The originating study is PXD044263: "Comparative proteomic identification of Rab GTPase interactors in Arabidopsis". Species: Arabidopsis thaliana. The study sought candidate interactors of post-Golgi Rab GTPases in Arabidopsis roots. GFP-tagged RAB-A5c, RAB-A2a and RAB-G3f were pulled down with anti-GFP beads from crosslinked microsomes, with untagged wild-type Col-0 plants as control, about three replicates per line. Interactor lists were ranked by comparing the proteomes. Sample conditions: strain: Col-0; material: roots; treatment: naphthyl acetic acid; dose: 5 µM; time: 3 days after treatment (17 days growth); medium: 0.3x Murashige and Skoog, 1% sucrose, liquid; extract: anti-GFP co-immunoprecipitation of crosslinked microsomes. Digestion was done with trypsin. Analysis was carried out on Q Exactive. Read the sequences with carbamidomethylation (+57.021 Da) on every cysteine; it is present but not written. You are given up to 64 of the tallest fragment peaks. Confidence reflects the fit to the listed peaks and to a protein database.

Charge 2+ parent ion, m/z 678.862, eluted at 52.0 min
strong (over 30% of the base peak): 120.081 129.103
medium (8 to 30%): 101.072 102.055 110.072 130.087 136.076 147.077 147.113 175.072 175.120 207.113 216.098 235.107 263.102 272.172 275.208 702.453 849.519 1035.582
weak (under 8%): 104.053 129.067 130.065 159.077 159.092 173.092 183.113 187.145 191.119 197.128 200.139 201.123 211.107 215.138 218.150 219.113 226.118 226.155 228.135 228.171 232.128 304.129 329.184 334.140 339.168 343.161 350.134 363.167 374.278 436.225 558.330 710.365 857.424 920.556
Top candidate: SSFDAFSQIVKK (0.99)
Modified residues: none; Theoretical neutral mass: 1355.7085 Da; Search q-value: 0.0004; Precursor neutral mass: 1355.709 Da; Order taken from the database: S7-I9
Matched peaks:
120.081: imm(F)
129.103: y1-H2O
147.113: y1
130.087: y1-NH3
101.072: imm(Q)
263.102: int FD
207.113: int SF-CO
147.077: a2
175.072: b2
235.107: int SF
275.208: y2
702.453: y6
849.519: y7
216.098: int SQ
1035.582: y9
920.556: y8
329.184: int SQI
374.278: y3
334.140: int FDA
304.129: b3-H2O
228.171: int VK
363.167: int FSQ
350.134: int SFD
191.119: int AF-CO
219.113: int AF